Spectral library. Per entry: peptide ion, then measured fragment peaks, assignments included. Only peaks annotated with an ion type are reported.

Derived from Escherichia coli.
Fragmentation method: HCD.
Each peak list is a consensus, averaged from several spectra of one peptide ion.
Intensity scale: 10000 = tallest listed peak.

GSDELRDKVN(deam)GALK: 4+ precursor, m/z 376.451
(117.066 4480) = a2
(127.050 748) = b2-H2O
(129.102 10000) = y1-H2O
(130.086 7251) = y1-NH3
(145.061 3140) = b2
(147.113 8253) = y1
(244.092 2919) = internal-N(deam)GA
(260.196 2582) = y2
(371.947 838) = precursor-H2O++++
(372.227 1338) = y10+++
(388.254 4335) = y4
(415.237 2840) = y11+++
(453.580 5892) = y12+++
(482.590 1282) = y13+++
(503.282 5867) = y5
(513.316 1893) = internal-LRDK
(557.832 2426) = y10++
(602.351 1668) = y6
(622.353 1320) = y11++
(679.865 795) = y12++
Est. probability: 0.99